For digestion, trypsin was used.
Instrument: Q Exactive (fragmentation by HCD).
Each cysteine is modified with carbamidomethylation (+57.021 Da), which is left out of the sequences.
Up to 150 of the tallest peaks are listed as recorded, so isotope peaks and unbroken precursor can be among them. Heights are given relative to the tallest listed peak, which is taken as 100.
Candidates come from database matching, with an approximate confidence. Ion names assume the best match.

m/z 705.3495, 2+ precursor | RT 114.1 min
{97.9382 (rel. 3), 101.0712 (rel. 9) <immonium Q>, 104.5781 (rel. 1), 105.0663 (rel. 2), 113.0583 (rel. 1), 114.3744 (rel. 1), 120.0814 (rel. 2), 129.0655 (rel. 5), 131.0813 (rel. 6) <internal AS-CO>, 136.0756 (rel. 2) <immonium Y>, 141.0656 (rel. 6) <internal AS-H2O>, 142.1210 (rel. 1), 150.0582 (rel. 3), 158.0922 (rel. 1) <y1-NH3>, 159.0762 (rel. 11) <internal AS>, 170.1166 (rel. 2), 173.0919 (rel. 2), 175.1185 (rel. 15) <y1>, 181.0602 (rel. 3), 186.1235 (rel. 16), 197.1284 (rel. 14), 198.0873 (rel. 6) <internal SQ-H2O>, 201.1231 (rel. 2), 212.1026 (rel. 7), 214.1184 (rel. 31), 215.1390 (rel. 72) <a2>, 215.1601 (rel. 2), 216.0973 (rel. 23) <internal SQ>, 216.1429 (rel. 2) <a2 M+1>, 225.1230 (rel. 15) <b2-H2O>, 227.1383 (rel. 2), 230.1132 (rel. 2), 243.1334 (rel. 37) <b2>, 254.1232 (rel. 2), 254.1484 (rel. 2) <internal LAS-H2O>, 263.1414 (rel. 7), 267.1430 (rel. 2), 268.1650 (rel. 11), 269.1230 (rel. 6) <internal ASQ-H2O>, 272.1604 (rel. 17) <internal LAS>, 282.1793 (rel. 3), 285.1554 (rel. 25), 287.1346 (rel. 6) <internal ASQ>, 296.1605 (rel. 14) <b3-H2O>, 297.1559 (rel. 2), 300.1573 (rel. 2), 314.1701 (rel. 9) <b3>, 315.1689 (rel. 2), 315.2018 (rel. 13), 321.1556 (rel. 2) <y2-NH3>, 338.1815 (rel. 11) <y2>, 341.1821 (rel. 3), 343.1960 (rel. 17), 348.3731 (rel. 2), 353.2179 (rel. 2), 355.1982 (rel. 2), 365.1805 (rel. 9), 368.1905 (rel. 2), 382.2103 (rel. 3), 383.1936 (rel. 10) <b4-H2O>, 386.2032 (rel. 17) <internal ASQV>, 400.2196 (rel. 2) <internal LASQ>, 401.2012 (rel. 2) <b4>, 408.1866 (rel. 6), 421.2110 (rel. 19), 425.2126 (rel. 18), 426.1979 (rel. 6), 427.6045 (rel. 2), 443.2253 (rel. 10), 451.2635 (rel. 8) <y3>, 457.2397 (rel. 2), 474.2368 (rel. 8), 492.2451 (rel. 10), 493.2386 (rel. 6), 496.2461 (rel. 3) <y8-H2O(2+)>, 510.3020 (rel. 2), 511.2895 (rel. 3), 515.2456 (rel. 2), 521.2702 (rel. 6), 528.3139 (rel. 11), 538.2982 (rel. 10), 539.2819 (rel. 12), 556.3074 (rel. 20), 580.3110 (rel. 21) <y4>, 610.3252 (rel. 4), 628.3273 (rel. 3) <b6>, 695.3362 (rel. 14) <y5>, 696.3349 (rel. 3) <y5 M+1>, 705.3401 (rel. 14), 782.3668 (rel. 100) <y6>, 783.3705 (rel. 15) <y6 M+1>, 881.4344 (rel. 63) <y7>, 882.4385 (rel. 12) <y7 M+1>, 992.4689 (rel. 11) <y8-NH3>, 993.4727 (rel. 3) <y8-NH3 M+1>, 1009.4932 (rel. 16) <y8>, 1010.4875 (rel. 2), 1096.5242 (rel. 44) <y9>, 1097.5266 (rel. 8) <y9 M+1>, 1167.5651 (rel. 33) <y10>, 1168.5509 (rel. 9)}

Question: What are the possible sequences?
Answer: ELASQVSDELYR (0.99)

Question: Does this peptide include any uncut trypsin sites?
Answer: Zero.

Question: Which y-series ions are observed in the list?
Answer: y1, y2, y3, y4, y5, y6, y7, y8, y9 and y10.